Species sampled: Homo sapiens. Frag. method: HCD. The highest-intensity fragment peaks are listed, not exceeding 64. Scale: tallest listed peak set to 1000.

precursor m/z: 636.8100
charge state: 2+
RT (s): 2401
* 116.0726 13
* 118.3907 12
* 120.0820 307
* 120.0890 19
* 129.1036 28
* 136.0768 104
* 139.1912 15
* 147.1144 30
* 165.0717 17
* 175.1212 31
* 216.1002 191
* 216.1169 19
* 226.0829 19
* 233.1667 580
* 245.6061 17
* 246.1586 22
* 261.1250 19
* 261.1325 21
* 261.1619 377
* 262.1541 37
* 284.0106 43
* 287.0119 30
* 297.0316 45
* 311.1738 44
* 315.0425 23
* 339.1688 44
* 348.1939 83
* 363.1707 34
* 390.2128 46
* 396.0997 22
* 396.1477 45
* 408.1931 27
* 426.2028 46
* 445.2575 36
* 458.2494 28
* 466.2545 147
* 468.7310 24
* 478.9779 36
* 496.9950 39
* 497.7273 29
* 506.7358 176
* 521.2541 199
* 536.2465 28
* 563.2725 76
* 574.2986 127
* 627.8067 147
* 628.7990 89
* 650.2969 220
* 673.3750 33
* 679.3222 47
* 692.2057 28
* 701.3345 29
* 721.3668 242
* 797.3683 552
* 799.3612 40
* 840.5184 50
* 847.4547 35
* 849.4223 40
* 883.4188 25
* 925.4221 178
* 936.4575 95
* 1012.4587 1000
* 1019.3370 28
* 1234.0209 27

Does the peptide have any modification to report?
Nope.

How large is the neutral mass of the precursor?
1271.605 Da = 2 × (m/z − 1.00728).

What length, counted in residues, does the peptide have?
10 residues.

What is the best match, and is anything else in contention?
1. FLSQFEMQSR (prob. 99%)

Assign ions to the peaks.
- immonium F, 120.0820
- y1, 175.1212
- SQ internal, 216.1002
- a2, 233.1667
- b2, 261.1619
- y2, 262.1541
- b3, 348.1939
- SQF internal, 363.1707
- y3, 390.2128
- b4-H2O, 458.2494
- y8-H2O(2+), 497.7273
- y8(2+), 506.7358
- y4, 521.2541
- y9(2+), 563.2725
- precursor-H2O(2+), 627.8067
- y5, 650.2969
- y6, 797.3683
- b7, 883.4188
- y7, 925.4221
- y8, 1012.4587

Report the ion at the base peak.
m/z 1012.4587 is labelled y8, which refers to the last 8 residues (SQFEMQSR), charge 1+.

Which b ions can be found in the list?
b2, b3 and b7.

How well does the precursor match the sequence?
m/z (calc) = 636.8057; error = +6.7 ppm.